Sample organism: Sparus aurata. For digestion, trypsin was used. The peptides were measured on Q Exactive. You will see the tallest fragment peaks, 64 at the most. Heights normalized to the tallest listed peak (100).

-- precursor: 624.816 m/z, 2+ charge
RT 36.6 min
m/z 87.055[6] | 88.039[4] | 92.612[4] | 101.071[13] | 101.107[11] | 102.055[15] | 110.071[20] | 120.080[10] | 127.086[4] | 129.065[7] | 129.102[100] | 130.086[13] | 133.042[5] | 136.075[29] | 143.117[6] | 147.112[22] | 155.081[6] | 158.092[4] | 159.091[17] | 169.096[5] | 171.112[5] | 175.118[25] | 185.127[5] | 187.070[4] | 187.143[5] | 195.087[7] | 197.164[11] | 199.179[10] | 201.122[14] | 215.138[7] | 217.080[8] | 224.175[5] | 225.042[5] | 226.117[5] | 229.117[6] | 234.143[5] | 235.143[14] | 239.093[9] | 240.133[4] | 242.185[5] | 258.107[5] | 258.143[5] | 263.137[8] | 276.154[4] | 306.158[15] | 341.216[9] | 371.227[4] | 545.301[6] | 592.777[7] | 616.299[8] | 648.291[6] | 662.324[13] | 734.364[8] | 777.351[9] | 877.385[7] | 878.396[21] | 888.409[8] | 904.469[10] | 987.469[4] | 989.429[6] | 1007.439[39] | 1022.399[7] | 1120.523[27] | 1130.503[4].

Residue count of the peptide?
10 residues.

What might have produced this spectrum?
KLETDNLEMR
Probability correct: 99%

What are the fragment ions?
m/z 175.118: y1
m/z 306.158: y2
m/z 662.324: y5
m/z 777.351: y6
m/z 878.396: y7
m/z 1007.439: y8
m/z 1120.523: y9
m/z 242.185: b2
m/z 371.227: b3
m/z 158.092: y1-NH3
m/z 989.429: y8-H2O
m/z 224.175: b2-H2O
m/z 101.107: a1
m/z 616.299: precursor-NH3²⁺
m/z 87.055: imm. N
m/z 88.039: imm. D
m/z 102.055: imm. E

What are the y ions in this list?
y1, y2, y5, y6, y7, y8 and y9.

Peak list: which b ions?
b2 and b3.